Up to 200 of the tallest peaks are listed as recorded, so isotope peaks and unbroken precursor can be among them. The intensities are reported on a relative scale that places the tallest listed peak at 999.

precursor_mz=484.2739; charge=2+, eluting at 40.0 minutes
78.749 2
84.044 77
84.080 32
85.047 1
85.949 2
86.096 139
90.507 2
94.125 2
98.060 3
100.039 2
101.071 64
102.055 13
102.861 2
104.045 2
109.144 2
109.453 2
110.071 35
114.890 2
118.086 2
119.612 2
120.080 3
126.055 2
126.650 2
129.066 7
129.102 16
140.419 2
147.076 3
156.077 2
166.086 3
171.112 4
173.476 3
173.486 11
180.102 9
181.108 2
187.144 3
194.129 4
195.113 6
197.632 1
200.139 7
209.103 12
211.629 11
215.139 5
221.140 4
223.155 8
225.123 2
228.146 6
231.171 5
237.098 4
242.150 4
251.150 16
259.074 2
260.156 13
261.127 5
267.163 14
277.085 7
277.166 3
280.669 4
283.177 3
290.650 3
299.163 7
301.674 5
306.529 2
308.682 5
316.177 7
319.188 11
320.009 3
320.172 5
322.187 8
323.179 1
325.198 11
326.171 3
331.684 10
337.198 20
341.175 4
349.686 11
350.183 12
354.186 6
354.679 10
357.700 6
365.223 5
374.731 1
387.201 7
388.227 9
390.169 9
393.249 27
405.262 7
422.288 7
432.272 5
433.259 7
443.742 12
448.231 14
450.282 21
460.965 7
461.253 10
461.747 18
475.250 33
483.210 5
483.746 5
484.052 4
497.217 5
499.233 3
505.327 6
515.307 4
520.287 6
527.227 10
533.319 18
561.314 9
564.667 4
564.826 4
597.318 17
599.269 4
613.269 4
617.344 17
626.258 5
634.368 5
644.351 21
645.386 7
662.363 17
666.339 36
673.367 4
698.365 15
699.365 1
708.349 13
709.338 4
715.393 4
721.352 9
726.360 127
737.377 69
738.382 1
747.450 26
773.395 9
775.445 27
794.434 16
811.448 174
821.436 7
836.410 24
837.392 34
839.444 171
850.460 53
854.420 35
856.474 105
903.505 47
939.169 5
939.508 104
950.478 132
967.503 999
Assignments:
86.10  Imm-L/I
118.09  y1
211.63  b4++
228.15  b2
231.17  y2
251.15  b5-H2O++
260.16  b5++
325.20  b3
666.34  b6
737.38  b7
738.38  b7 iso1
850.46  b8
Candidate peptides:
1. RAPPPM[Oxidation]ALV 0.99
Precursor mass error: +1.2 ppm; Matched intensity: 11%; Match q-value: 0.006; From protein: Nanos homolog 1 (NANOS1, Q8WY41); Protein positions: 15-23; Organism: Homo sapiens

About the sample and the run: Sample: Homo sapiens. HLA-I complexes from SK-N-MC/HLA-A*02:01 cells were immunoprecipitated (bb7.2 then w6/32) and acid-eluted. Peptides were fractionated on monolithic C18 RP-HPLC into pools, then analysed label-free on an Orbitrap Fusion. Protease: none. Acquisition was done on Orbitrap Fusion.